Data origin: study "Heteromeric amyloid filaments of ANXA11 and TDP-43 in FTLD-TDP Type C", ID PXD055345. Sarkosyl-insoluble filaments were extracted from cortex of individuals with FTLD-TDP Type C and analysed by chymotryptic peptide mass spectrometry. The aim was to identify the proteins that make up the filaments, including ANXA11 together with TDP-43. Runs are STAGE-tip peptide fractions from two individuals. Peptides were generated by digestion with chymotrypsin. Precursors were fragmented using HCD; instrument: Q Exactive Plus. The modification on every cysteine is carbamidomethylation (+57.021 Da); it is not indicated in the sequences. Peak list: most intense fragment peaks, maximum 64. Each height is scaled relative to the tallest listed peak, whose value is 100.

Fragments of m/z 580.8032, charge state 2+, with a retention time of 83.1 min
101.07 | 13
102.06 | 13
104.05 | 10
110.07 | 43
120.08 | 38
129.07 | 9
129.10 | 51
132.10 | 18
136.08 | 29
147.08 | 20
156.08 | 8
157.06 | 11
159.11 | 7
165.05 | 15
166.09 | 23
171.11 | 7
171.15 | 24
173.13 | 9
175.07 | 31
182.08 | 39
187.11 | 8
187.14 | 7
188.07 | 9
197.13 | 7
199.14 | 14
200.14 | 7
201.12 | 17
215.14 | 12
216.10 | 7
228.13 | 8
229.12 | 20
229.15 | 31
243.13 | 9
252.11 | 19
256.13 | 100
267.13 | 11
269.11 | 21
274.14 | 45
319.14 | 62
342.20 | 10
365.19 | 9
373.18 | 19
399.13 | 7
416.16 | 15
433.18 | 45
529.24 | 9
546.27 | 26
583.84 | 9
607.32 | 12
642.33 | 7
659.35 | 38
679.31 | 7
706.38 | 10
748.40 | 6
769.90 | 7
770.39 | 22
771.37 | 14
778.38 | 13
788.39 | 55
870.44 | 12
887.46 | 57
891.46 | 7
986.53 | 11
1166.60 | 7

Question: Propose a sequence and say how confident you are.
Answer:
- SSVVELINHY | secure, 99%

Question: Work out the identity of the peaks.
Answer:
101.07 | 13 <unassigned>
102.06 | 13 <imm(E)>
104.05 | 10 <unassigned>
110.07 | 43 <imm(H)>
120.08 | 38 <unassigned>
129.07 | 9 <unassigned>
129.10 | 51 <unassigned>
132.10 | 18 <unassigned>
136.08 | 29 <imm(Y)>
147.08 | 20 <a(2)>
156.08 | 8 <unassigned>
157.06 | 11 <b(2)-H2O>
159.11 | 7 <SV-CO internal>
165.05 | 15 <unassigned>
166.09 | 23 <unassigned>
171.11 | 7 <unassigned>
171.15 | 24 <VV-CO internal>
173.13 | 9 <unassigned>
175.07 | 31 <b(2)>
182.08 | 39 <y(1)>
187.11 | 8 <SV internal>
187.14 | 7 <unassigned>
188.07 | 9 <unassigned>
197.13 | 7 <unassigned>
199.14 | 14 <VV internal>
200.14 | 7 <IN-CO internal>
201.12 | 17 <VE-CO internal>
215.14 | 12 <EL-CO internal>
216.10 | 7 <unassigned>
228.13 | 8 <IN internal>
229.12 | 20 <VE internal>
229.15 | 31 <unassigned>
243.13 | 9 <EL internal>
252.11 | 19 <NH internal>
256.13 | 100 <b(3)-H2O>
267.13 | 11 <unassigned>
269.11 | 21 <unassigned>
274.14 | 45 <b(3)>
319.14 | 62 <y(2)>
342.20 | 10 <VEL internal>
365.19 | 9 <INH internal>
373.18 | 19 <unassigned>
399.13 | 7 <unassigned>
416.16 | 15 <y(3)-NH3>
433.18 | 45 <y(3)>
529.24 | 9 <y(4)-NH3>
546.27 | 26 <y(4)>
583.84 | 9 <unassigned>
607.32 | 12 <unassigned>
642.33 | 7 <y(5)-NH3>
659.35 | 38 <y(5)>
679.31 | 7 <unassigned>
706.38 | 10 <unassigned>
748.40 | 6 <unassigned>
769.90 | 7 <unassigned>
770.39 | 22 <y(6)-H2O>
771.37 | 14 <y(6)-NH3>
778.38 | 13 <unassigned>
788.39 | 55 <y(6)>
870.44 | 12 <y(7)-NH3>
887.46 | 57 <y(7)>
891.46 | 7 <unassigned>
986.53 | 11 <y(8)>
1166.60 | 7 <unassigned>

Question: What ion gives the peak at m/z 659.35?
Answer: What appears at m/z 659.35 is y(5), namely the last 5 residues (LINHY), charge 1+.